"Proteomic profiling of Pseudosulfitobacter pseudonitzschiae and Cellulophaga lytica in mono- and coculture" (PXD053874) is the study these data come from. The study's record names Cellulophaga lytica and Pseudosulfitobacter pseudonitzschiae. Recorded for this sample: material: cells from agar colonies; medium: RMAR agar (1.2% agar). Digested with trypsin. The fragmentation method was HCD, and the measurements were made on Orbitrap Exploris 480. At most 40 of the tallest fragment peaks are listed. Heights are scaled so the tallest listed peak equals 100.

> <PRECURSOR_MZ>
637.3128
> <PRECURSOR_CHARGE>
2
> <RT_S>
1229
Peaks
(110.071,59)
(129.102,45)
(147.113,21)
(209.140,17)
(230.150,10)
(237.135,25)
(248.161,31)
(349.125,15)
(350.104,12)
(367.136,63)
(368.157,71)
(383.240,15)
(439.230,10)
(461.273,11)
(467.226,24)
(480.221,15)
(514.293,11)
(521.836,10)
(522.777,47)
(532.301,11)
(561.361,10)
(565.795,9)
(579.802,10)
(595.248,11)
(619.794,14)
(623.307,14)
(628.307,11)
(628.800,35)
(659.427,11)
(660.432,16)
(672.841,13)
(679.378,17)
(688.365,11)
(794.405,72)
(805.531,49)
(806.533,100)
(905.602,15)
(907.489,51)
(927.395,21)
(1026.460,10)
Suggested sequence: DNHIDFAGGVTK
Confidence: 0.99
Also possible: none close
Modified residues: none | Chemical formula: C55H84N16O19 | Error: +0.9 ppm | Backbone bonds with an ion: 9 of 11 | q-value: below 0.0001 | Order not fixed by the main ion series: F6-A7
Labelled peaks: 147.113 (y1) | 248.161 (y2) | 461.273 (y5) | 679.378 (y7) | 794.405 (y8) | 907.489 (y9) | 522.777 (y10++) | 579.802 (y11++) | 367.136 (b3) | 480.221 (b4) | 595.248 (b5) | 927.395 (b9) | 1026.460 (b10) | 129.102 (y1-H2O) | 230.150 (y2-H2O) | 349.125 (b3-H2O) | 628.307 (p-H2O++) | 628.800 (p-NH3++) | 110.071 (imm H)
Further peaks fit a co-eluting peptide: TEHVPVLIHVK, 2+, precursor 636.38. Ions: 368.157 (b3) | 383.240 (y3) | 467.226 (b4) | 805.531 (y7)